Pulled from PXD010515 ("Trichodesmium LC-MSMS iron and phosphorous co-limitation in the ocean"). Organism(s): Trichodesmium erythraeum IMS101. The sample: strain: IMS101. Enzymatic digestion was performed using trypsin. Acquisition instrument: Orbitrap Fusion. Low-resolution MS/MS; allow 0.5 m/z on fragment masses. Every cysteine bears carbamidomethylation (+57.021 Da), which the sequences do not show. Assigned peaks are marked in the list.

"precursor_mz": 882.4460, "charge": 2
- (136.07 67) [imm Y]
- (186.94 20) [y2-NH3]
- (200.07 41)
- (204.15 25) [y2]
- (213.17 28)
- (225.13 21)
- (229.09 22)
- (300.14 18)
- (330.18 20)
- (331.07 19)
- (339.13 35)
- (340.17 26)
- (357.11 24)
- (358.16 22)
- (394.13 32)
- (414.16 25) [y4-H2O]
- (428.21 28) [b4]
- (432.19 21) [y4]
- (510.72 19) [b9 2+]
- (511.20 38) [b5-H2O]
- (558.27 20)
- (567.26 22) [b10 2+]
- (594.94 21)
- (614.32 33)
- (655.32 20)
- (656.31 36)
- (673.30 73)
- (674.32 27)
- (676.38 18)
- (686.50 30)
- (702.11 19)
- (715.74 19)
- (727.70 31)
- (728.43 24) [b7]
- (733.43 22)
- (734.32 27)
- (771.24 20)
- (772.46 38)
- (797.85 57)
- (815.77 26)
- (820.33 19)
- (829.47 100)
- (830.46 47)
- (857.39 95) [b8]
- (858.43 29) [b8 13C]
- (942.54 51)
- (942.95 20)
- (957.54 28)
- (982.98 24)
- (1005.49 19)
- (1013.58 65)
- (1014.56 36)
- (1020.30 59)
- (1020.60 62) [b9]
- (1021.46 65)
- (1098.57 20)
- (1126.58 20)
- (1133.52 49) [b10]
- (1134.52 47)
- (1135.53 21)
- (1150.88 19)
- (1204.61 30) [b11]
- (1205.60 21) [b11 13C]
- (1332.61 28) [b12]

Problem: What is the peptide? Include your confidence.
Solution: KGELTQAEYLAQIDAN, near certain

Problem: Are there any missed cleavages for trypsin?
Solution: missed=1; after K1.

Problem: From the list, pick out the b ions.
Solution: b4, b7, b8, b9, b10, b11 and b12.